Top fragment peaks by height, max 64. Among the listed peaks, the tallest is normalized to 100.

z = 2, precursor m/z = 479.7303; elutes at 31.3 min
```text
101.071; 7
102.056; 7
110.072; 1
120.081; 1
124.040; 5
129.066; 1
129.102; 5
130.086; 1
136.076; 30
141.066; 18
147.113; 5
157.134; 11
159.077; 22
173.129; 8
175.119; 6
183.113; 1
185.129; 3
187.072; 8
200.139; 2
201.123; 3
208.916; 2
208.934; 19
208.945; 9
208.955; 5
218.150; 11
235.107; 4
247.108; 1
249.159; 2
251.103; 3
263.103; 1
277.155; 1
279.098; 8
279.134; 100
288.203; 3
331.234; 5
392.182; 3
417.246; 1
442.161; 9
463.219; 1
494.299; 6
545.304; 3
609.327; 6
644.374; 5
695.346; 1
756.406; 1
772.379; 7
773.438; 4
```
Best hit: GEYDYLAK [99%]
Chemical formula: C44H63N9O15
Precursor error: +1.8 ppm
Explained intensity: 34%
Bond coverage: 6 of 7
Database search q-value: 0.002
Order taken from the database: G1-E2
Fragment assignments: 102.056 (immonium E), 129.102 (y1-H2O), 130.086 (y1-NH3), 136.076 (immonium Y), 147.113 (y1), 159.077 (a2), 187.072 (b2), 200.139 (y2-H2O), 201.123 (y2-NH3), 218.150 (y2), 331.234 (y3), 392.182 (internal DYL), 442.161 (internal YDY), 463.219 (internal DYLA), 494.299 (y4), 609.327 (y5)

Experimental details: Sample origin: Macrostomum lignano. The sample: strain: DV1; material: tail tissue; extract: deglycosylated. Digestion enzyme: trypsin. For these measurements the instrument was Q Exactive and fragmentation was done by HCD.